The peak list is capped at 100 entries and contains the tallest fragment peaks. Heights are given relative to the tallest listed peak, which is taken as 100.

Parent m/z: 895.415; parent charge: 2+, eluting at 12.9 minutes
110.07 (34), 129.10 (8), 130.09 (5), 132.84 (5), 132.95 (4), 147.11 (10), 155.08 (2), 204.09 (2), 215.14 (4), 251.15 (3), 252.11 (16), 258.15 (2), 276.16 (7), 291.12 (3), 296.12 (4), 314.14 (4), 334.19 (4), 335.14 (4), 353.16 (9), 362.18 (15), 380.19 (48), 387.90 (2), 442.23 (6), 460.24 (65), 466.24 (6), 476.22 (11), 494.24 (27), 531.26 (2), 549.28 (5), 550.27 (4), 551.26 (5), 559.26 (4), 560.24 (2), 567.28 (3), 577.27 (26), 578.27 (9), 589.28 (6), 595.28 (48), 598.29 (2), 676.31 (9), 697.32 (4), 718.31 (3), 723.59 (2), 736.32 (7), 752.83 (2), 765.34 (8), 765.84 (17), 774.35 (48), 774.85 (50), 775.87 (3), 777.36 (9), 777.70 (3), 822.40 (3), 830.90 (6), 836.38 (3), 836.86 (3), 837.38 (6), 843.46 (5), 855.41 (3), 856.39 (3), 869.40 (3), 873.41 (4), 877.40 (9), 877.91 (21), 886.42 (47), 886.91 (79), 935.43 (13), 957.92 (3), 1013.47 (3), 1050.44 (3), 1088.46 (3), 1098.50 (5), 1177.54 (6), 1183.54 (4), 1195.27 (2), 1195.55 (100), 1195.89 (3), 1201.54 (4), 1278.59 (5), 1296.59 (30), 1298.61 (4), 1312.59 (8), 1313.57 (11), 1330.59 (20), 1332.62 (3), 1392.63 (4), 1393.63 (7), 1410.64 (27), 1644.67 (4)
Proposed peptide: ELHNTPYGTTSEPSEK (very strong, 99%)
Molecular formula: C76H116N20O30
Calculated monoisotopic mass: 1788.8166 Da
Intensity explained: 84%
Bonds covered: 13 of 15
From protein: BTB/POZ domain-containing protein KCTD5 (Kctd5, Q8VC57)
Residues: 208-223
Organism: Mus musculus
Measured neutral mass: 1788.815 Da
Order taken from the database: G8-T9, P13-S14
Fragment annotation: 1195.55: y11, 886.91: precursor-NH3²⁺, 460.24: y4, 774.85: y14²⁺+i, 595.28: b5, 774.35: y14²⁺, 380.19: b3, 886.42: precursor-H2O²⁺, 110.07: immonium H, 1296.59: y12, 494.24: b4, 1410.64: y13, 577.27: b5-H2O, 1330.59: b12, 765.84: y14-NH3²⁺, 252.11: internal-HN, 362.18: b3-H2O, 935.43: y9, 476.22: b4-H2O, 1313.57: b12-NH3, 147.11: y1, 353.16: internal-HNT, 676.31: y6, 777.36: y7, 1312.59: b12-H2O, 765.34: y14-H2O²⁺, 129.10: y1-H2O, 276.16: y2, 830.90: y15²⁺, 1177.54: y11-H2O, 442.23: y4-H2O, 466.24: a4, 589.28: y5, 1098.50: y10, 130.09: y1-NH3, 1278.59: y12-H2O, 296.12: internal-SEP-H2O, 215.14: a2, 1183.54: b11-H2O, 1201.54: b11, 314.14: internal-SEP, 335.14: internal-HNT-H2O, 1392.63: y13-H2O, 1013.47: b9, 855.41: b7, 251.15: internal-LH, 258.15: y2-H2O

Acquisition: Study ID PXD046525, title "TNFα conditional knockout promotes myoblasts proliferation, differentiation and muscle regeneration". Species of origin: Mus musculus. Sample details: material: primary myoblasts; genotype: floxed control (Tnf flox); time: 2 days differentiation; extract: cytoplasmic protein fraction. Proteins were proteolysed with trypsin. Spectra from Orbitrap Exploris 480, fragmentation method HCD.